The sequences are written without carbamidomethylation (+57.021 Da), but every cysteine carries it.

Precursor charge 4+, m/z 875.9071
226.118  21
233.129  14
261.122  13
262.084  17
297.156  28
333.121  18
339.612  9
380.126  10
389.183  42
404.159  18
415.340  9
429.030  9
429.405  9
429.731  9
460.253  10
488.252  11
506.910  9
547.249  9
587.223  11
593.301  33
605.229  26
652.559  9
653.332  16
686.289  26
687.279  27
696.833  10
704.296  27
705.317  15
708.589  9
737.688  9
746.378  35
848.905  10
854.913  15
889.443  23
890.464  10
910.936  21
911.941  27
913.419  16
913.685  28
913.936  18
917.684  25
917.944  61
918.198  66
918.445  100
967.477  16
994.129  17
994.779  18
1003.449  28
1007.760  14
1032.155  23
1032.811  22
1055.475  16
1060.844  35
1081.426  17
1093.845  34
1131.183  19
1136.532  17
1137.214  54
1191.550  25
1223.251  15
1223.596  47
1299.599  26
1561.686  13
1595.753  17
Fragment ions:
b11	1003.449
b15	1299.599
b19	1595.753
Suggested sequence: IYQAGGAPGGMPGAAPGAAPGAAPGAAPGGDNGPEVEEVD 0.60
Measured neutral mass: 3499.599 Da

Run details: Sampled organism(s): Schizosaccharomyces pombe. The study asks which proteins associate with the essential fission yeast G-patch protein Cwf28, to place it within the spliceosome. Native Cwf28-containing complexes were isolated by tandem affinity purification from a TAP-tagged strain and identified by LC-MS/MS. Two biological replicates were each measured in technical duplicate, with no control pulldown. Sample conditions: strain: h- cwf28-TAP::KanMX4; genotype: Cwf28 C-terminally TAP-tagged; material: tandem affinity purification eluate from cells; treatment: bait: Cwf28-TAP; medium: YE + 5S, 32 °C; extract: tandem affinity purification, tryptic digest. The protease here was trypsin. Which instrument and fragmentation? LTQ Orbitrap Elite and HCD.